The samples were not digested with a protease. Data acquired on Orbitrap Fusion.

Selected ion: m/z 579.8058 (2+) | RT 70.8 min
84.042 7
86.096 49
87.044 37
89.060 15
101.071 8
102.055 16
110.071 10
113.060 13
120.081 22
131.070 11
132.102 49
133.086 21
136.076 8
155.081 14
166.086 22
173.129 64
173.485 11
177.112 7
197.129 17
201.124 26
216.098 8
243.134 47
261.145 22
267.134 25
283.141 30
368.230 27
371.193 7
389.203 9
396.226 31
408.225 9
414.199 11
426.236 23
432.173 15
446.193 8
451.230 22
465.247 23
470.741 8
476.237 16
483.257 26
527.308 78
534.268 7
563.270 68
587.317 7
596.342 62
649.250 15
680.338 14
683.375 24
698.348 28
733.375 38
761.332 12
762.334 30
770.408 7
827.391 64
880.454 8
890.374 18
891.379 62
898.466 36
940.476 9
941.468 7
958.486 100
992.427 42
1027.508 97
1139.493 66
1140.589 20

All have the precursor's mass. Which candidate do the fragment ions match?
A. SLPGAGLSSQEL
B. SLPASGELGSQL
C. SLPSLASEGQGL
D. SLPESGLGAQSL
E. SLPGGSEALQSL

SLPGAGLSSQEL, candidate A. Count the b and y ions that match: 15 for A, 4 for B, 4 for C, 5 for D and 5 for E.

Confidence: 0.99
Fragment assignments: 86.096 [immonium L/I], 101.071 [immonium Q], 102.055 [immonium E], 132.102 [y1], 155.081 [internal PG], 173.129 [a2], 201.124 [b2], 216.098 [internal SQ], 243.134 [y2-18], 261.145 [y2], 283.141 [internal PGAG], 371.193 [y3-18], 389.203 [y3], 396.226 [internal PGAGL], 408.225 [b5-18], 426.236 [b5], 432.173 [internal SSQE], 465.247 [b6-18], 476.237 [y4], 483.257 [b6], 563.270 [y5], 596.342 [b7], 683.375 [b8], 733.375 [y7], 770.408 [b9], 880.454 [b10-18], 898.466 [b10], 940.476 [y10-18], 941.468 [y10-17], 958.486 [y10], 1027.508 [b11]